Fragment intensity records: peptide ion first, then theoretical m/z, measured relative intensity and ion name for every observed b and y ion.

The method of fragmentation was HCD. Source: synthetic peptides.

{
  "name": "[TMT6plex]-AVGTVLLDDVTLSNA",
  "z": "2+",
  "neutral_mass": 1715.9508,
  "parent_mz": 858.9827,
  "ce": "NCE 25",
  "peak_list": {"204.098": [17, "y2"],"291.130": [38, "y3"],"301.207": [8, "b1"],"400.276": [8, "b2"],"404.214": [29, "y4"],"505.262": [21, "y5"],"558.345": [12, "b4"],"770.497": [100, "b6"],"883.581": [87, "b7"],"998.608": [46, "b8"],"1113.635": [71, "b9"],"1212.704": [83, "b10"],"1313.751": [62, "b11"],"1426.835": [21, "b12"]}
}

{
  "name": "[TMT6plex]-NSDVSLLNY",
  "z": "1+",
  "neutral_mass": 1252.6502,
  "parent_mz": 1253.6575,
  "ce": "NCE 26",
  "peak_list": {"296.124": [1, "y2"],"344.213": [6, "b1"],"431.245": [4, "b2"],"546.272": [38, "b3"],"645.341": [35, "b4"],"732.373": [38, "b5"],"845.457": [71, "b6"],"958.541": [100, "b7"],"1072.584": [61, "b8"]}
}

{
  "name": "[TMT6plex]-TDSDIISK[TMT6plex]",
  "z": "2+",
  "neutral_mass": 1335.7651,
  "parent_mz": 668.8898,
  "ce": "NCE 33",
  "peak_list": {"331.218": [20, "b1"],"376.276": [26, "y1"],"446.245": [79, "b2"],"463.308": [52, "y2"],"533.277": [9, "b3"],"576.392": [29, "y3"],"648.304": [100, "b4"],"689.476": [66, "y4"],"761.388": [31, "b5"],"804.503": [7, "y5"],"874.472": [27, "b6"],"891.535": [40, "y6"],"961.504": [9, "b7"],"1006.562": [12, "y7"]}
}

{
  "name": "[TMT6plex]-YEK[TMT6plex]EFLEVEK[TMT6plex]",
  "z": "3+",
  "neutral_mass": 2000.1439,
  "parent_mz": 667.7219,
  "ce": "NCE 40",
  "peak_list": {"376.276": [95, "y1"],"393.234": [33, "b1"],"440.271": [12, "b3++"],"504.792": [71, "b4++"],"505.318": [80, "y2"],"522.276": [30, "b2"],"578.326": [68, "b5++"],"604.387": [66, "y3"],"634.868": [56, "b6++"],"699.389": [100, "b7++"],"733.429": [58, "y4"],"740.445": [15, "y8++"],"748.924": [21, "b8++"],"804.966": [16, "y9++"],"813.445": [18, "b9++"],"846.513": [37, "y5"],"993.582": [27, "y6"],"1008.577": [15, "b4"],"1122.624": [13, "y7"],"1155.645": [11, "b5"],"1268.729": [12, "b6"],"1397.772": [14, "b7"]}
}

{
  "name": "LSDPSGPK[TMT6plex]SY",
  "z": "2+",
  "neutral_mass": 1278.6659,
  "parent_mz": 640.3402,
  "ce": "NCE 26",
  "peak_list": {"182.081": [1, "y1"],"201.123": [3, "b2"],"269.113": [2, "y2"],"316.150": [6, "b3"],"390.726": [4, "y5++"],"413.203": [2, "b4"],"434.242": [3, "y6++"],"482.769": [100, "y7++"],"500.235": [3, "b5"],"506.287": [3, "b8++"],"540.282": [32, "y8++"],"549.803": [5, "b9++"],"557.257": [4, "b6"],"583.798": [4, "y9++"],"626.371": [2, "y3"],"723.424": [22, "y4"],"780.445": [30, "y5"],"867.477": [18, "y6"],"964.530": [31, "y7"],"1079.557": [8, "y8"],"1166.589": [3, "y9"]}
}

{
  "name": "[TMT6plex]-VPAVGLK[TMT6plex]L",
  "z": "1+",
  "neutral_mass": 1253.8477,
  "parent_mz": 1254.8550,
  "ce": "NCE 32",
  "peak_list": {"329.239": [24, "b1"],"426.291": [2, "b2"],"489.360": [12, "y2"],"497.328": [9, "b3"],"596.397": [13, "b4"],"602.444": [5, "y3"],"653.418": [6, "b5"],"659.465": [18, "y4"],"758.534": [9, "y5"],"766.502": [9, "b6"],"829.571": [1, "y6"],"926.624": [100, "y7"],"1123.760": [15, "b7"]}
}

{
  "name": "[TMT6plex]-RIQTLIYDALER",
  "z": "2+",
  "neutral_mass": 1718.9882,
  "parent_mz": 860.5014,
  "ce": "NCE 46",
  "peak_list": {"175.119": [100, "y1"],"304.162": [8, "y2"],"386.271": [26, "b1"],"417.246": [3, "y3"],"477.819": [13, "b6++"],"488.283": [72, "y4"],"499.355": [5, "b2"],"559.350": [6, "b7++"],"603.310": [6, "y5"],"616.864": [40, "b8++"],"728.462": [9, "b4"],"766.373": [5, "y6"],"841.546": [13, "b5"],"879.457": [3, "y7"],"954.630": [9, "b6"],"992.541": [6, "y8"],"1093.589": [3, "y9"],"1117.693": [4, "b7"],"1221.647": [4, "y10"],"1232.720": [36, "b8"],"1303.757": [4, "b9"],"1334.731": [3, "y11"]}
}

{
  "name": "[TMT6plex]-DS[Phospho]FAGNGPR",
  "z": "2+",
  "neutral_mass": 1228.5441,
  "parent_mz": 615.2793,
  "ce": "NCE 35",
  "peak_list": {"175.119": [36, "y1"],"272.172": [23, "y2"],"329.193": [27, "y3"],"345.197": [100, "b1"],"443.236": [10, "y4"],"500.258": [30, "y5"],"512.195": [24, "b2"],"571.295": [32, "y6"],"659.264": [3, "b3"],"718.363": [84, "y7"],"730.301": [14, "b4"],"885.361": [16, "y8"],"901.365": [10, "b6"],"1055.440": [4, "b8"]}
}

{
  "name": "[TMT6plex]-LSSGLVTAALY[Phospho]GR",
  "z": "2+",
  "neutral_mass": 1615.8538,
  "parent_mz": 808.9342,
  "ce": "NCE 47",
  "peak_list": {"175.119": [77, "y1"],"232.140": [36, "y2"],"343.254": [68, "b1"],"430.286": [38, "b2"],"475.170": [20, "y3"],"517.318": [23, "b3"],"574.340": [96, "b4"],"588.254": [14, "y4"],"659.291": [22, "y5"],"687.424": [100, "b5"],"730.328": [18, "y6"],"786.492": [33, "b6"],"831.376": [13, "y7"],"887.540": [20, "b7"],"958.577": [11, "b8"],"1029.614": [5, "b9"],"1043.529": [5, "y9"],"1274.614": [4, "y12"]}
}

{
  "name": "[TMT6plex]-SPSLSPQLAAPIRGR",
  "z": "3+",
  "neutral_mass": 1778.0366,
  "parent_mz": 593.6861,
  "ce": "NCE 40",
  "peak_list": {"175.119": [20, "y1"],"232.140": [12, "y2"],"299.693": [11, "y5++"],"317.202": [39, "b1"],"335.211": [7, "y6++"],"370.730": [5, "y7++"],"388.242": [2, "y3"],"427.272": [6, "y8++"],"491.301": [2, "y9++"],"501.287": [45, "b3"],"539.828": [20, "y10++"],"583.344": [9, "y11++"],"598.378": [22, "y5"],"614.371": [51, "b4"],"639.886": [2, "y12++"],"669.415": [13, "y6"],"683.402": [32, "y13++"],"701.403": [100, "b5"],"731.928": [19, "y14++"],"740.453": [25, "y7"],"798.456": [2, "b6"],"802.970": [4, "b14++"],"853.537": [12, "y8"],"926.514": [22, "b7"],"981.595": [4, "y9"],"1039.599": [2, "b8"],"1078.648": [12, "y10"],"1110.636": [2, "b9"],"1165.680": [4, "y11"],"1181.673": [1, "b10"]}
}

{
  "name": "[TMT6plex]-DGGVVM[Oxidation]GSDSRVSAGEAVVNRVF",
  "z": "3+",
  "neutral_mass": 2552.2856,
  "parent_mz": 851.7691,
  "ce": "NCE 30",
  "peak_list": {"345.197": [13, "b1"],"402.219": [2, "b2"],"459.240": [4, "b3"],"558.308": [13, "b4"],"634.367": [4, "y5"],"653.817": [4, "b11++"],"657.377": [13, "b5"],"702.391": [8, "y13++"],"745.907": [100, "y14++"],"803.421": [8, "y15++"],"804.473": [9, "y7"],"861.434": [2, "b7"],"875.417": [9, "b16++"],"910.936": [6, "b17++"],"960.470": [4, "b18++"],"990.537": [6, "y9"],"1010.004": [2, "b19++"],"1061.574": [4, "y10"],"1063.493": [8, "b9"],"1105.055": [4, "y22++"],"1148.606": [6, "y11"],"1247.674": [4, "y12"]}
}

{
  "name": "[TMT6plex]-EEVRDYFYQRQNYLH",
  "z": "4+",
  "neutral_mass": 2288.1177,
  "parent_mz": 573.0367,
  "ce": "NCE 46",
  "peak_list": {"156.077": [100, "y1"],"269.161": [3, "y2"],"359.213": [19, "b1"],"372.216": [4, "b4++"],"429.730": [19, "b5++"],"488.255": [25, "b2"],"511.261": [6, "b6++"],"539.274": [2, "b10+++"],"584.795": [7, "b7++"],"587.324": [6, "b3"],"619.974": [1, "b12+++"],"666.327": [4, "b8++"],"730.356": [4, "b9++"],"858.452": [1, "b5"]}
}

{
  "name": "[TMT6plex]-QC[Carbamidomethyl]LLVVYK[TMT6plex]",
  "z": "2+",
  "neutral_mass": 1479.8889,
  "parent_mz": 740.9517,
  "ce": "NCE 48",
  "peak_list": {"358.229": [95, "b1"],"376.276": [38, "y1"],"518.259": [100, "b2"],"539.339": [27, "y2"],"631.344": [60, "b3"],"638.407": [12, "y3"],"737.476": [5, "y4"],"744.428": [40, "b4"],"843.496": [11, "b5"],"850.560": [2, "y5"],"942.564": [2, "b6"]}
}